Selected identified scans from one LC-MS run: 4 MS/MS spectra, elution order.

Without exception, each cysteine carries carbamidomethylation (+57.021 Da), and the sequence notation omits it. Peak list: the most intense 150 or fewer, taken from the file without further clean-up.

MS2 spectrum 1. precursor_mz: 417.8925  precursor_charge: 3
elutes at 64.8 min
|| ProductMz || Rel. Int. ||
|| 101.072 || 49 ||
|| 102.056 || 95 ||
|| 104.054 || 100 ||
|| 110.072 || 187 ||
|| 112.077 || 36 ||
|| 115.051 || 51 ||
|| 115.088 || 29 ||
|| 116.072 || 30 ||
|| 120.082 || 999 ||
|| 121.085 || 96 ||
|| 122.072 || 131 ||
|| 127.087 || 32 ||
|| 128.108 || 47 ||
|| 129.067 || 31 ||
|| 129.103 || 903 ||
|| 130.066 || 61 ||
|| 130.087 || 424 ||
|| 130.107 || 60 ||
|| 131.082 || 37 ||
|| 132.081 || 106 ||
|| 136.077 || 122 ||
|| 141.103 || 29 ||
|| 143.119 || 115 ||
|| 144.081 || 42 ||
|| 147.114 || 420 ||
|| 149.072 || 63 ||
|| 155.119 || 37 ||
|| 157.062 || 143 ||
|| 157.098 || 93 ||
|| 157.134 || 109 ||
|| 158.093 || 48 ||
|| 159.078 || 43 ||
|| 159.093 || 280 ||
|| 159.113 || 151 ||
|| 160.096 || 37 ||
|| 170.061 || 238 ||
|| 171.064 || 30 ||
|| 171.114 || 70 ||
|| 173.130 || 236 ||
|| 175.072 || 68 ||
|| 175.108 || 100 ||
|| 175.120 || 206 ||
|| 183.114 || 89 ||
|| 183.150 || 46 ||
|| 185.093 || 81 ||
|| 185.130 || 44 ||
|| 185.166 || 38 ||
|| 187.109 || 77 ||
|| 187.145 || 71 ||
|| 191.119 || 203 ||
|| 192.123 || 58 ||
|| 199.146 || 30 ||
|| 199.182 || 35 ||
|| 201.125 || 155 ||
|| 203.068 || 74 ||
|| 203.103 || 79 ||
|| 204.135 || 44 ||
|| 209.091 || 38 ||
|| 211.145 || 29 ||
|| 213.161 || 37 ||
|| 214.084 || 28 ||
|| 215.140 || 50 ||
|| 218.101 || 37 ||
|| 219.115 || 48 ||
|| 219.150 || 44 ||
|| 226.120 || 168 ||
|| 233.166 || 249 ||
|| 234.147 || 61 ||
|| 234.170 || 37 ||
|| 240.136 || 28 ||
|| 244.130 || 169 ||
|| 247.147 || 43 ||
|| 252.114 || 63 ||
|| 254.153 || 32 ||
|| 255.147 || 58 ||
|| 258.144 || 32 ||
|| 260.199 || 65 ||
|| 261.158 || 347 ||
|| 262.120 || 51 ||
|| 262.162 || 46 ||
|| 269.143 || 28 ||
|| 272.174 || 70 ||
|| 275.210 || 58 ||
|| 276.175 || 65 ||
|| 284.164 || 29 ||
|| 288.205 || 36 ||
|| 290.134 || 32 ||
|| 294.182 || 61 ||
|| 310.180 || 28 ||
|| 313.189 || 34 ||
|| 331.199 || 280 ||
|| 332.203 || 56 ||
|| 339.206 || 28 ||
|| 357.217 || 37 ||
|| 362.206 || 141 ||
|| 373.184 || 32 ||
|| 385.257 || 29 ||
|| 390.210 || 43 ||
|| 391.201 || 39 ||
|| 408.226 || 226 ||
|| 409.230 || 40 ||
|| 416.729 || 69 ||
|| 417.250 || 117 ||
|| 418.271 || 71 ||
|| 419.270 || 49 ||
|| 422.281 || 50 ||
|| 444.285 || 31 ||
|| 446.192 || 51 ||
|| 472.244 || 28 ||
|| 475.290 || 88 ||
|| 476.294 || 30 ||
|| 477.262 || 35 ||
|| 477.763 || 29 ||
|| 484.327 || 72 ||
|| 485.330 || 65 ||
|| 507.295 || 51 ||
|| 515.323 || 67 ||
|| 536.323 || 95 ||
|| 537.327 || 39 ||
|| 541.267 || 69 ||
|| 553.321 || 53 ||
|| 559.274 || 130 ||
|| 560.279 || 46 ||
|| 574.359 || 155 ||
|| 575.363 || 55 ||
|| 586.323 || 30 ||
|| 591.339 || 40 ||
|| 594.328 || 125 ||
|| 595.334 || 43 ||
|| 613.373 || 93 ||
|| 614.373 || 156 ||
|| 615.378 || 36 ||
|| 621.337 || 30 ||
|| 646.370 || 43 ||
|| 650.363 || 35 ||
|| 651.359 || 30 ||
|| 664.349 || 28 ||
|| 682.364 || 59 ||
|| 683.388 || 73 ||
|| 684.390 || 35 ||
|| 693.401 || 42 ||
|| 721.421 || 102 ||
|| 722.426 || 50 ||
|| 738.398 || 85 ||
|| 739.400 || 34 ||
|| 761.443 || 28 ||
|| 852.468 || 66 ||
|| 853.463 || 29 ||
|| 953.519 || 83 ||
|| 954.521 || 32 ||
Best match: SDDKLVSVFNK
Probability correct: 99%
Other candidates: none
Explained intensity: 34% | Bond coverage: 8 of 10 | Neutral mass: 1250.656 Da | Residues the ladder does not order: S1-D2, D3-K4
Fragment matches:
mz,ion
120.082,imm(F)
121.085,imm(F) 13C
129.103,y1-H2O
130.087,y1-NH3
130.107,y1-H2O 13C
131.082,y2 2+
147.114,y1
175.072,a2
203.068,b2
244.130,y2-NH3
254.153,y4 2+
261.158,y2
262.162,y2 13C
357.217,DKL internal
391.201,y3-NH3
408.226,y3
409.230,y3 13C
446.192,b4
472.244,DDKL internal
507.295,y4
541.267,b5-H2O
559.274,b5
560.279,b5 13C
594.328,y5
595.334,y5 13C
693.401,y6

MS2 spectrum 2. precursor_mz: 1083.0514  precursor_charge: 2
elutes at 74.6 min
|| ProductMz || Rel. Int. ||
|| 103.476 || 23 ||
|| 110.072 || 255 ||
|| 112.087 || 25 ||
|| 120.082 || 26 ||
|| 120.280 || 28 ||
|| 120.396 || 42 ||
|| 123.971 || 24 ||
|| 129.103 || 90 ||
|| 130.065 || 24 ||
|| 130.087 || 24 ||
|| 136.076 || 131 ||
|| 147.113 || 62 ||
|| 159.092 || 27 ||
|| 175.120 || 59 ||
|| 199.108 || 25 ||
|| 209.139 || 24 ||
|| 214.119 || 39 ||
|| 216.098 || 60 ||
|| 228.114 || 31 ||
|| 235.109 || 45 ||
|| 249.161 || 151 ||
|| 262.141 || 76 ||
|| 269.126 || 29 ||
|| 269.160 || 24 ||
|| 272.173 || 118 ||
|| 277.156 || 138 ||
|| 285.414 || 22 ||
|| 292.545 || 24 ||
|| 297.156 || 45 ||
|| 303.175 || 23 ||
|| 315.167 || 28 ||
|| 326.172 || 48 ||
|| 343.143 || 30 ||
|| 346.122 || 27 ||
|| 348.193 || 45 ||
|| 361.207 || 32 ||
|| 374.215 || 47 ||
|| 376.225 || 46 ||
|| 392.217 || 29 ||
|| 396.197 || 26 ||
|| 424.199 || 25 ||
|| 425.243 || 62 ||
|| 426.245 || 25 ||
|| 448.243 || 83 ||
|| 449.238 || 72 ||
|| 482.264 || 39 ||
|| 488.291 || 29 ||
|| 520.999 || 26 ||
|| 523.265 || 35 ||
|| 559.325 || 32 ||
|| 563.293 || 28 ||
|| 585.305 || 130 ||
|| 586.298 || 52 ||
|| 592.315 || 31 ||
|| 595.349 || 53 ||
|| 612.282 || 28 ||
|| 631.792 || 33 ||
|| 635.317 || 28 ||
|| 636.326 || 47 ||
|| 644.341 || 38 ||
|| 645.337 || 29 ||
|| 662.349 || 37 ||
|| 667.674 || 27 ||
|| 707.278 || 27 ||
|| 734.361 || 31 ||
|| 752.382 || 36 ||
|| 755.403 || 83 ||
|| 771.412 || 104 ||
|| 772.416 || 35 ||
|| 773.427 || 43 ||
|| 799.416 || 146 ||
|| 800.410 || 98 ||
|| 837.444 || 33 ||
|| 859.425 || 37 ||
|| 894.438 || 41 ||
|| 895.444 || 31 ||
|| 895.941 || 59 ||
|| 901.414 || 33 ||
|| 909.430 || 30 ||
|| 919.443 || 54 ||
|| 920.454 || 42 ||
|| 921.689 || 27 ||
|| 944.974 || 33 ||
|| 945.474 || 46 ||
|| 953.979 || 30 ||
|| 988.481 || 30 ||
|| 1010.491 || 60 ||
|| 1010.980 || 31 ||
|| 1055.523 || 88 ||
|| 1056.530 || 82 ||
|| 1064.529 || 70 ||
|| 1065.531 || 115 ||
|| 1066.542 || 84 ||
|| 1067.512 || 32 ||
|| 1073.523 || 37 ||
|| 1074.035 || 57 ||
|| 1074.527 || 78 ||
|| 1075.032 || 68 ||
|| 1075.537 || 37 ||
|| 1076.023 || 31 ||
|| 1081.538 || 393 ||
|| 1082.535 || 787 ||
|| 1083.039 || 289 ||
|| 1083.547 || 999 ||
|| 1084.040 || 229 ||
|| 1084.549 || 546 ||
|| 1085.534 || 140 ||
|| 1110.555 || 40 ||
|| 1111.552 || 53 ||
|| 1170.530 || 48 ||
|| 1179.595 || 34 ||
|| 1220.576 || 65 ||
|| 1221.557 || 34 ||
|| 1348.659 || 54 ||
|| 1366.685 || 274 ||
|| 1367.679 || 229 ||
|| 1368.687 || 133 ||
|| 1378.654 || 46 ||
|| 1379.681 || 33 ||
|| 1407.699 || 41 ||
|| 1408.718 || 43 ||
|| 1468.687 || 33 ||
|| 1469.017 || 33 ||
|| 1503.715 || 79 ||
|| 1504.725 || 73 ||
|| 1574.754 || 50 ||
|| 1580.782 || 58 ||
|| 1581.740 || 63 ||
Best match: YIVNTAHPVDGGWGLHSVDK
Probability correct: 99%
Other candidates: none
Explained intensity: 34% | Bond coverage: 14 of 19 | Neutral mass: 2164.088 Da | Residues the ladder does not order: Y1-I2, N4-T5, V9-D10, G11-W13
Fragment matches:
mz,ion
110.072,imm(H)
129.103,y1-H2O
130.087,y1-NH3
136.076,imm(Y)
147.113,y1
159.092,imm(W)
214.119,VN internal
216.098,NT internal
249.161,a2
262.141,y2
277.156,b2
297.156,VNT-H2O internal
315.167,VNT internal
361.207,y3
376.225,b3
424.199,NTAH internal
448.243,y4
585.305,y5
612.282,PVDGGW internal
635.317,y12 2+
644.341,b6-H2O
662.349,b6
734.361,b14 2+
752.382,y14 2+
755.403,y7
771.412,a7
772.416,a7 13C
799.416,b7
859.425,b16 2+
894.438,b17-NH3 2+
944.974,y18 2+
945.474,y18 2+ 13C
1055.523,y10
1056.530,y10 13C
1074.035,p-H2O 2+
1110.555,b10
1111.552,b10 13C
1348.659,y13-H2O
1366.685,y13
1367.679,y13 13C
1368.687,y13 13C2
1503.715,y14
1504.725,y14 13C
1574.754,y15
1580.782,b15

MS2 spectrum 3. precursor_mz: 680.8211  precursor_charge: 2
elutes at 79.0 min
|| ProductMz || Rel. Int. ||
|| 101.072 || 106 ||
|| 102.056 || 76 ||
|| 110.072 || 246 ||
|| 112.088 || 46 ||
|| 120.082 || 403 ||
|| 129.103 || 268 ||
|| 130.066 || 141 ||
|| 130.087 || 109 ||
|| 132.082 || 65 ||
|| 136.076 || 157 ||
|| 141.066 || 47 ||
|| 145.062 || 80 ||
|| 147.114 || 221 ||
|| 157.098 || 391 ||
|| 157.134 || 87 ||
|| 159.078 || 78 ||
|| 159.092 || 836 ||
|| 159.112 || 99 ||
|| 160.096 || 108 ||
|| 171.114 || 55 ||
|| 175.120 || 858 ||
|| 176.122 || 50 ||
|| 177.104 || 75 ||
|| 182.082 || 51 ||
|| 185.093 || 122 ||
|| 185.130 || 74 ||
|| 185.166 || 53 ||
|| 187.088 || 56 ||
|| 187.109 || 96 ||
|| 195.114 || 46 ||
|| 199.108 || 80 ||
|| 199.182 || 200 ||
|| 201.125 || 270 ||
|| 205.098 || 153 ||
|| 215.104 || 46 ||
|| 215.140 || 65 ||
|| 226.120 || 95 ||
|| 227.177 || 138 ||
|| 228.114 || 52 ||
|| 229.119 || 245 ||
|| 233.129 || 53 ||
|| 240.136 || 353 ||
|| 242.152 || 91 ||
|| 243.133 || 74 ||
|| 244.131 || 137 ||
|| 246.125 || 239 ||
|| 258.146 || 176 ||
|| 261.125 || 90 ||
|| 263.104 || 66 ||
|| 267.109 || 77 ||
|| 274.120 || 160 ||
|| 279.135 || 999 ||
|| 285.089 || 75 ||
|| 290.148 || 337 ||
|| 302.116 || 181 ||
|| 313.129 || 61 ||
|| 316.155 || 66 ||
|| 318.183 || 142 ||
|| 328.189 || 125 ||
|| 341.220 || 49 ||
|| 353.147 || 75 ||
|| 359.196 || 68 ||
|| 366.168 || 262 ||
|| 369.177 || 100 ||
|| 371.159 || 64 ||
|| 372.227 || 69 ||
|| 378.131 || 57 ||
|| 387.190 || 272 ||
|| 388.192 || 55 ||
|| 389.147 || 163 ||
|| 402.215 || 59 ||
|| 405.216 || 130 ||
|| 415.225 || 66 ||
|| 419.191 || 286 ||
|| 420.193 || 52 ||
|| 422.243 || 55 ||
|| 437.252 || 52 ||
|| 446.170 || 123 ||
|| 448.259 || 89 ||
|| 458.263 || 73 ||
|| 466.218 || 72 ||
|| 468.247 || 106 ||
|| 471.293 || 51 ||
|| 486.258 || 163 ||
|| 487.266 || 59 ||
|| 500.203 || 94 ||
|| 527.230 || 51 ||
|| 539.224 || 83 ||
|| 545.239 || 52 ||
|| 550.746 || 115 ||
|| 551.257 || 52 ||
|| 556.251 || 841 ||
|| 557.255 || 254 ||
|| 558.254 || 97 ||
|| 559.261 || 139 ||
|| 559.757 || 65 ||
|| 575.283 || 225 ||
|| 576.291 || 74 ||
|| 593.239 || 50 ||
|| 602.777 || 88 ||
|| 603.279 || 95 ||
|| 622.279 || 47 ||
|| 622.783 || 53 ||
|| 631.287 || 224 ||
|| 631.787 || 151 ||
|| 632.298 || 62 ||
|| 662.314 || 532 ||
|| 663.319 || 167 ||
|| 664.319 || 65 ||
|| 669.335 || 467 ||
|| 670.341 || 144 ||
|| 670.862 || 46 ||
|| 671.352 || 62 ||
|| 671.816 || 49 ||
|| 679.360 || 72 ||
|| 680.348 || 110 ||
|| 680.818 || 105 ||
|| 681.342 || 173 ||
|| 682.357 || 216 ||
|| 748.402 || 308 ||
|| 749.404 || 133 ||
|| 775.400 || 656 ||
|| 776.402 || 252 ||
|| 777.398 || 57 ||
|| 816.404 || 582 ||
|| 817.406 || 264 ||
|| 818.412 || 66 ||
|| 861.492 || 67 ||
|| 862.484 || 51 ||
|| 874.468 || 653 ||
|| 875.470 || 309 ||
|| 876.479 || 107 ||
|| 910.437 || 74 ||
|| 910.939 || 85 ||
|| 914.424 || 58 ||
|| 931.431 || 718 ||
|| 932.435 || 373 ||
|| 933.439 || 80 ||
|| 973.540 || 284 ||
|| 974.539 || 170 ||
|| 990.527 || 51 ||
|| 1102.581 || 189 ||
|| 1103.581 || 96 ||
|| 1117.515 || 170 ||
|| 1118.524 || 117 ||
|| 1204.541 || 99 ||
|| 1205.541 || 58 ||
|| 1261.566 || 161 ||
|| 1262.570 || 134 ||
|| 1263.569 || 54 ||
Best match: VGSWDFIHEDR
Probability correct: 99%
Other candidates: none
Explained intensity: 47% | Bond coverage: 10 of 10 | Neutral mass: 1359.628 Da | Residues the ladder does not order: none
Fragment matches:
mz,ion
102.056,imm(E)
110.072,imm(H)
112.088,imm(R-NH3)
120.082,imm(F)
129.103,a2
145.062,GS internal
157.098,b2
159.092,imm(W)
160.096,imm(W) 13C
175.120,y1
176.122,y1 13C
226.120,b3-H2O
244.131,b3
246.125,SW-CO internal
263.104,DF internal
267.109,HE internal
274.120,SW internal
290.148,y2
302.116,WD internal
389.147,SWD internal
419.191,y3
420.193,y3 13C
446.170,GSWD internal
466.218,y7 2+
527.230,b5-H2O
539.224,y4-NH3
545.239,b5
550.746,y8-NH3 2+
556.251,y4
557.255,y4 13C
558.254,y4 13C2
559.261,y8 2+
559.757,y8 2+ 13C
602.777,y9 2+
603.279,y9 2+ 13C
622.279,y10-H2O 2+
622.783,y10-H2O 2+ 13C
631.287,y10 2+
631.787,y10 2+ 13C
669.335,y5
670.341,y5 13C
671.816,p-H2O 2+
680.818,p 2+
816.404,y6
817.406,y6 13C
818.412,y6 13C2
931.431,y7
932.435,y7 13C
933.439,y7 13C2
1117.515,y8
1118.524,y8 13C
1204.541,y9
1205.541,y9 13C
1261.566,y10
1262.570,y10 13C
1263.569,y10 13C2
Likely co-fragmented peptide: ASVEVVISPTSDR (2+), giving b2 159.078, b3 258.146, b4 387.190, b5 486.258, y5 575.283, y6 662.314, y7 775.400, y8 874.468, y9 973.540, y10 1102.581

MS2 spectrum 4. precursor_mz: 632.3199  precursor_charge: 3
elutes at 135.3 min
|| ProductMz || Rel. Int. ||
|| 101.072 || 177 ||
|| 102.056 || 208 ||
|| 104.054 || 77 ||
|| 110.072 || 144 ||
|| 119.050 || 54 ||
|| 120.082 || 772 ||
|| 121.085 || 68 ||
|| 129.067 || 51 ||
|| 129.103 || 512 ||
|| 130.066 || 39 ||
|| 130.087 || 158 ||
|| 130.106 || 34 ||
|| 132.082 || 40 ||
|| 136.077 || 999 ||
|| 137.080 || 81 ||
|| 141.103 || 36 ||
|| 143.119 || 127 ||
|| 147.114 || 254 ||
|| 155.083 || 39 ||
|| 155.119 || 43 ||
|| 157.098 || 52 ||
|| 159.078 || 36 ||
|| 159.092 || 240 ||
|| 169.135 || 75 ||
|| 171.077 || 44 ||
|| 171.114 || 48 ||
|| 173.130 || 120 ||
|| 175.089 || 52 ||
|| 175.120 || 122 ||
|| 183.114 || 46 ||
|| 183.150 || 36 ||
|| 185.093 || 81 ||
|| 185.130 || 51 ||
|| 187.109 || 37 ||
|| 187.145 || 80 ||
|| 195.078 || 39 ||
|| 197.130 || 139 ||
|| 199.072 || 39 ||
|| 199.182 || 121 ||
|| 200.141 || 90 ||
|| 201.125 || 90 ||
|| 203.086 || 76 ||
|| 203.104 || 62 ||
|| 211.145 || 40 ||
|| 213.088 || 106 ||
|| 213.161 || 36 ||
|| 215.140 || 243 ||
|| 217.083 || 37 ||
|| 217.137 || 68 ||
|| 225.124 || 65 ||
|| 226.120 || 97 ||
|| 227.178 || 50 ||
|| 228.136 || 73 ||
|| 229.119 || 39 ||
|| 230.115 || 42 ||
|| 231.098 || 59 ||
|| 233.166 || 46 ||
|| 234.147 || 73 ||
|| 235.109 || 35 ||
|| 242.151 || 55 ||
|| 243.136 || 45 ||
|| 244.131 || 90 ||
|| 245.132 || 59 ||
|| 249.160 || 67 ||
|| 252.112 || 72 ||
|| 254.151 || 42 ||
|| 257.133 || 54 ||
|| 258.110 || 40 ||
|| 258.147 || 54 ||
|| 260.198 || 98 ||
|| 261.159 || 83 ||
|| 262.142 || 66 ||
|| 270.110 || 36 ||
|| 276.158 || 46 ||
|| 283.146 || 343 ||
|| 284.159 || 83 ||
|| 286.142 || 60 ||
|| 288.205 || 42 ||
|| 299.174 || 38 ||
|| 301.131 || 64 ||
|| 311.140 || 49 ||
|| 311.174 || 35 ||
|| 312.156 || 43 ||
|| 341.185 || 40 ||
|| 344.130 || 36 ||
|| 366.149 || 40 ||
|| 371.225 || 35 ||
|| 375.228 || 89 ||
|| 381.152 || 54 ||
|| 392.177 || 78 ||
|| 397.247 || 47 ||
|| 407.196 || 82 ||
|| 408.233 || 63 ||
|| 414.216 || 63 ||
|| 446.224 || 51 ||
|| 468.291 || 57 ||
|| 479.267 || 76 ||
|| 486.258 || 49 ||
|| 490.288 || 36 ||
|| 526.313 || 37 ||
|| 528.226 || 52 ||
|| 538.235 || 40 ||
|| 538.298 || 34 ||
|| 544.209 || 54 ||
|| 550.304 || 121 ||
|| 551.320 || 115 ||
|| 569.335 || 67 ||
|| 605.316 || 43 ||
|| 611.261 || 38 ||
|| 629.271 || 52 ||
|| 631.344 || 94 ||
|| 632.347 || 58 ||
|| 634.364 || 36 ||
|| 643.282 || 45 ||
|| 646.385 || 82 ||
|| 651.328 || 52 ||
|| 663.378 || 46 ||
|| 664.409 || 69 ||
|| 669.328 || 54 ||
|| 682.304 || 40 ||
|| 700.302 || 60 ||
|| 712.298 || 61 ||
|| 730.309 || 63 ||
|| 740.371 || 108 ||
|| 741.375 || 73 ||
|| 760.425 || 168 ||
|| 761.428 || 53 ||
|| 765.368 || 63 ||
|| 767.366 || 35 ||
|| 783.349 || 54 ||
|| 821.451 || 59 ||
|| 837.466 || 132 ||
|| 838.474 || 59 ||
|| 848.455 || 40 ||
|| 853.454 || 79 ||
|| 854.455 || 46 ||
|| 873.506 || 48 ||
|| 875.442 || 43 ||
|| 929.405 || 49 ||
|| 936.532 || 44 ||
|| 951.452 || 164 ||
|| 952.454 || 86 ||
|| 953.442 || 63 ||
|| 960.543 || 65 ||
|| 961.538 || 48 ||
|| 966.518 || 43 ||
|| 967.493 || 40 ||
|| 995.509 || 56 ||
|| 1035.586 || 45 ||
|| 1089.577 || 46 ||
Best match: NHEFTATQLLAMYLDK
Probability correct: 99%
Other candidates: none
Explained intensity: 38% | Bond coverage: 13 of 15 | Neutral mass: 1893.938 Da | Residues the ladder does not order: N1-H2, T7-Q8
Fragment matches:
mz,ion
101.072,imm(Q)
102.056,imm(E)
104.054,imm(M)
110.072,imm(H)
120.082,imm(F)
121.085,imm(F) 13C
129.103,y1-H2O
130.087,y1-NH3
130.106,y1-H2O 13C
136.077,imm(Y)
137.080,imm(Y) 13C
147.114,y1
244.131,y2-H2O
252.112,b2
262.142,y2
366.149,AMY internal
375.228,y3
381.152,b3
392.177,b7-H2O 2+
528.226,b4
538.298,y4
611.261,b5-H2O
629.271,b5
651.328,y5-H2O
669.328,y5
682.304,b6-H2O
700.302,b6
740.371,y6
741.375,y6 13C
783.349,b7-H2O
853.454,y7
854.455,y7 13C
929.405,b8
Likely co-fragmented peptide: VPDMAESITEGTLAAFNK (3+), giving b2 197.130, y2 261.159, b3 312.156, y4 479.267, y5 550.304, b6 643.282, b7 730.309, y8 821.451

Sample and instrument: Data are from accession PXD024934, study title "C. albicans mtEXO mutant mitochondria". Source organism: Candida albicans. Conditions of this sample: material: isolated mitochondria; extract: FASP trypsin digest. Cleaved with trypsin. Instrument: LTQ Orbitrap Elite, HCD.